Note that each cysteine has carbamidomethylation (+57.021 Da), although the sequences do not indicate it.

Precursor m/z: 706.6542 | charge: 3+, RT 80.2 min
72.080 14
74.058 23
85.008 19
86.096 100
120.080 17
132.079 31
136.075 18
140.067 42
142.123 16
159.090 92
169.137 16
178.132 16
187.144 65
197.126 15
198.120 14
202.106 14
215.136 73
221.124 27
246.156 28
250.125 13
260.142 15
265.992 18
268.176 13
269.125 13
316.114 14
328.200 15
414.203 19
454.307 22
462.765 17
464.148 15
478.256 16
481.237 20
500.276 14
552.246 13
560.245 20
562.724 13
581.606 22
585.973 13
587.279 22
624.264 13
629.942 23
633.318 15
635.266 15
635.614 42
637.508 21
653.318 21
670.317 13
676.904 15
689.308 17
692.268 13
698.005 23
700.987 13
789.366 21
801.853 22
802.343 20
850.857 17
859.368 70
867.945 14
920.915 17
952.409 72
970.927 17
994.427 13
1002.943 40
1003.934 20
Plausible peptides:
1. ITWDEALDHIASEM(+15.99)EDAR, strong
Elemental formula: C89H136N24O34S
Monoisotopic mass: 2116.9371 Da
Share of listed intensity explained: 42%
Backbone bonds with an ion: 6 of 17
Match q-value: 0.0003
Measured neutral mass: 2116.941 Da
Order taken from the database: E5-A11, S12-D16, A17-R18
Ions assigned:
- 86.096: L/I immonium
- 159.090: W immonium
- 215.136: b2
- 952.409: y16^2+
- 859.368: y15^2+
- 187.144: a2
- 1002.943: y17^2+
- 246.156: y2
- 801.853: y14^2+
- 850.857: y15-NH3^2+
- 197.126: b2-H2O
- 633.318: b11^2+
- 316.114: internal DEA
- 700.987: precursor-NH3^3+
- 994.427: y17-NH3^2+

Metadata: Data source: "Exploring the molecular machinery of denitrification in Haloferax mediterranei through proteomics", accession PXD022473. The biological source of the sample is Haloferax mediterranei ATCC 33500. Conditions of this sample: strain: R-4 (ATCC 33500); material: membrane fraction (detergent micelles); genotype: wild type; treatment: anaerobic with 50 mM nitrate (denitrifying); time: 6 days anaerobic incubation; medium: 20% salt water with 0.5% yeast extract; extract: Triton X-100 solubilised membrane proteins; method: reversed-phase peptide LC, positive ESI QTOF, Auto MS/MS. Digest: trypsin. The method of fragmentation was CID.